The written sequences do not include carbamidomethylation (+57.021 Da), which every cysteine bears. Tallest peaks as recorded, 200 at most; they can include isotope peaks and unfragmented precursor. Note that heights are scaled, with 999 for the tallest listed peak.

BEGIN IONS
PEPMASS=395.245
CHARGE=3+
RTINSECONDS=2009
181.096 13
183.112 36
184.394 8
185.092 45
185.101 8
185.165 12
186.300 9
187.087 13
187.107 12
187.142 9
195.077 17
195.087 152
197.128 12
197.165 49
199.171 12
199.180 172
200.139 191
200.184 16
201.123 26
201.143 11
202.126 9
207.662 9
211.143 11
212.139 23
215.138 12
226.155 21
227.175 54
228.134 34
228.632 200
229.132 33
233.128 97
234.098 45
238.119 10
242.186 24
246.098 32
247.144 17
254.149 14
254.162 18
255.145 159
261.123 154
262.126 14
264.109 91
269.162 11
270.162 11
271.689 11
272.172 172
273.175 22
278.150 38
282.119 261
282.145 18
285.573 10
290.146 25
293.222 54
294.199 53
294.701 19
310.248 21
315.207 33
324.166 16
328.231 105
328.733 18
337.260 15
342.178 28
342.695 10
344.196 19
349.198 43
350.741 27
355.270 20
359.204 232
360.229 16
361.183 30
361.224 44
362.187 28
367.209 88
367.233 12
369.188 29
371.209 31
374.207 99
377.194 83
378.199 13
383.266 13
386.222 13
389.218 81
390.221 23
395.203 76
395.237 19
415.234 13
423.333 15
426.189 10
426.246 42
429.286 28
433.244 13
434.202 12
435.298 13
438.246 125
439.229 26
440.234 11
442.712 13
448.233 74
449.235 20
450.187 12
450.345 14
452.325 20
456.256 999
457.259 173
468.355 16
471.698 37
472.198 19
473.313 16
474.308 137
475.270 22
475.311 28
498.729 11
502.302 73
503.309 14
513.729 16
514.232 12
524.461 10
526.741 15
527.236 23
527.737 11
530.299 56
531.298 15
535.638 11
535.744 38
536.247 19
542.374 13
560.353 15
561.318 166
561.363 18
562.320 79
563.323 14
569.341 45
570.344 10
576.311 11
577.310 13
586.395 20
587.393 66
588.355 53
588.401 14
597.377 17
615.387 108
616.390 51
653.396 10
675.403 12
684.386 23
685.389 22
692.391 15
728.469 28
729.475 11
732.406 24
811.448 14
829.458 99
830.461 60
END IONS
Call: LLKPYLPSPR [high]
Mods: none
Explained intensity: 52%
Cleavages seen: 7 of 9
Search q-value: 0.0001
Protein: tRNA (guanine(37)-N1)-methyltransferase (TRM5, G0SEU7)
Location: 30-39
Taxon: Chaetomium thermophilum
Observed mass: 1182.713 Da
Peak identities: 272.172 (y2), 359.204 (y3), 456.256 (y4), 228.632 (y4 2+), 569.341 (y5), 732.406 (y6), 829.458 (y7), 415.234 (y7 2+), 227.175 (b2), 355.270 (b3), 452.325 (b4), 615.387 (b5), 728.469 (b6), 254.162 (y2-H2O), 255.145 (y2-NH3), 342.178 (y3-NH3), 438.246 (y4-H2O), 439.229 (y4-NH3), 811.448 (y7-H2O), 337.260 (b3-H2O), 435.298 (b4-NH3), 597.377 (b5-H2O), 199.180 (a2), 587.393 (a5), 185.092 (int(PS)), 211.143 (int(LP)), 226.155 (int(KP)), 233.128 (int(PY-CO)), 242.186 (int(LK)), 261.123 (int(PY)), 282.145 (int(PSP)), 374.207 (int(PYL)), 389.218 (int(KPY)), 502.302 (int(LKPY)), 200.184 (a2 isotope), 229.132 (y4 2+ isotope), 262.126 (int(PY) isotope), 273.175 (y2 isotope), 390.221 (int(KPY) isotope), 440.234 (y4-NH3 isotope), 457.259 (y4 isotope), 503.309 (int(LKPY) isotope), 570.344 (y5 isotope), 588.401 (a5 isotope), 616.390 (b5 isotope), 729.475 (b6 isotope), 830.461 (y7 isotope)

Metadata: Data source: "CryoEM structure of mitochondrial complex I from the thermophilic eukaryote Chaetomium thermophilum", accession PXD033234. The sample originates from Thermochaetoides thermophila. Sample conditions: material: purified mitochondrial complex I. Protease: trypsin. The mass spectrometer used was Orbitrap Fusion Lumos, with HCD as the fragmentation method.